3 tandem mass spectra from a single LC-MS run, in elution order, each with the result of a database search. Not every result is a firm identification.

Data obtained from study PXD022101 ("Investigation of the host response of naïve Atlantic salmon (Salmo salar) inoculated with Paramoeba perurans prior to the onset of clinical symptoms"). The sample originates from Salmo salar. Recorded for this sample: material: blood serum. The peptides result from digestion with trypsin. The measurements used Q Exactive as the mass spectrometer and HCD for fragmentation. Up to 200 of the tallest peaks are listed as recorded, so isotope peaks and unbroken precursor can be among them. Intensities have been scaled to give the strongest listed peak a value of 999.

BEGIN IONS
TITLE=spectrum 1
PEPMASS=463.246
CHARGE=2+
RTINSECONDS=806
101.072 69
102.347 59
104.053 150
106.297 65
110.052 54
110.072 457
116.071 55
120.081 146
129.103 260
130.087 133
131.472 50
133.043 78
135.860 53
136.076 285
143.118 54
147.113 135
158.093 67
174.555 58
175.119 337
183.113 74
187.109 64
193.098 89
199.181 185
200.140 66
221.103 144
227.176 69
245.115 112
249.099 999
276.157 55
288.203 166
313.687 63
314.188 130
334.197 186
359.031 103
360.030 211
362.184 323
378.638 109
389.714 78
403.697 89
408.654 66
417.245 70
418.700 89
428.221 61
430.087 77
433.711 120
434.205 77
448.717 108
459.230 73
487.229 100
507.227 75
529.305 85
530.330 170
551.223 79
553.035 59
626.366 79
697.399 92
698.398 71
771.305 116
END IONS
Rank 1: unidentified

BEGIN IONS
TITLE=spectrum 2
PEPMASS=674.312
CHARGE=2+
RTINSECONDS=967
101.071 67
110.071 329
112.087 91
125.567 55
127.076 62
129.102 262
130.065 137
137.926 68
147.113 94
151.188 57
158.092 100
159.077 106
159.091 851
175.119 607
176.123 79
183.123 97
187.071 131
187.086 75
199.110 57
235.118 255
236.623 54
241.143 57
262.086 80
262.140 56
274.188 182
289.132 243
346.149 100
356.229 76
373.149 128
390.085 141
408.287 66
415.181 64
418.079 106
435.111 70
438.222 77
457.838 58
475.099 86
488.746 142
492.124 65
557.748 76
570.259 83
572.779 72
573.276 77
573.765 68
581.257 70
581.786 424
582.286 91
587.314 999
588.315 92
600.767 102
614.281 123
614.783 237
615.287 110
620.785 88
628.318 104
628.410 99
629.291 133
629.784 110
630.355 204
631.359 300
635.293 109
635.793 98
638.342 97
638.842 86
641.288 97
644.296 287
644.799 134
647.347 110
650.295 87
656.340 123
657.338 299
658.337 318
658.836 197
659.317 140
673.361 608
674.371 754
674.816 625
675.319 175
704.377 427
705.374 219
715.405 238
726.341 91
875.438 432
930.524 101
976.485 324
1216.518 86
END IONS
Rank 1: not identified

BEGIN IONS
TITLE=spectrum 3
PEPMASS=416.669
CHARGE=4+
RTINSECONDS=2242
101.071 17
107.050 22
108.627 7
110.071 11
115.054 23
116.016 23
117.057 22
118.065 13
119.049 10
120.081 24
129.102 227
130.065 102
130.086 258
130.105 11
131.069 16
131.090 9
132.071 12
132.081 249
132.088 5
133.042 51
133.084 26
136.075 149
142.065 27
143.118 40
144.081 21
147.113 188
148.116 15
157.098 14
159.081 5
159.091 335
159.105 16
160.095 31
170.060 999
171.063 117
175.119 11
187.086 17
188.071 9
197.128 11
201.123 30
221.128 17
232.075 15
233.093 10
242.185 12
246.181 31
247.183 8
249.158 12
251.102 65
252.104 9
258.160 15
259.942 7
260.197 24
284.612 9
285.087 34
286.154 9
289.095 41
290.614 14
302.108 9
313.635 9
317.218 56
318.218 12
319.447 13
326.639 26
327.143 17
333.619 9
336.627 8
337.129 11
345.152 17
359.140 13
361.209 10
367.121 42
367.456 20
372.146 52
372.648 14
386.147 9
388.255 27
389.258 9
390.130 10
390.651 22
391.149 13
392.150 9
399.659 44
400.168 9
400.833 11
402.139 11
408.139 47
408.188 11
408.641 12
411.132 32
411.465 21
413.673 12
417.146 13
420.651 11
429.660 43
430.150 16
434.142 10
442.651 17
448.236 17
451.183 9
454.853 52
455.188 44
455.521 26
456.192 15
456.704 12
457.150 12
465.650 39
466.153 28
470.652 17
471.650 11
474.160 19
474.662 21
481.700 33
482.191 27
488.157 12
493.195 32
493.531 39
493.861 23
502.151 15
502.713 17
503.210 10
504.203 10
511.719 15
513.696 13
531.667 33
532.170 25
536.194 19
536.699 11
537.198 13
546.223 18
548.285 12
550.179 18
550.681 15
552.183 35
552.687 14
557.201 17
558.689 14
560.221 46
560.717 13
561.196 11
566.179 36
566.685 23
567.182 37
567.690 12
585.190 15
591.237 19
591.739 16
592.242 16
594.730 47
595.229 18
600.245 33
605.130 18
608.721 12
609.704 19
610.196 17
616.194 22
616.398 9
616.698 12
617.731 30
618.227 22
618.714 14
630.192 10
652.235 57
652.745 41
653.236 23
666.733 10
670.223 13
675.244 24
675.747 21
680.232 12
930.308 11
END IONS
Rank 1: none found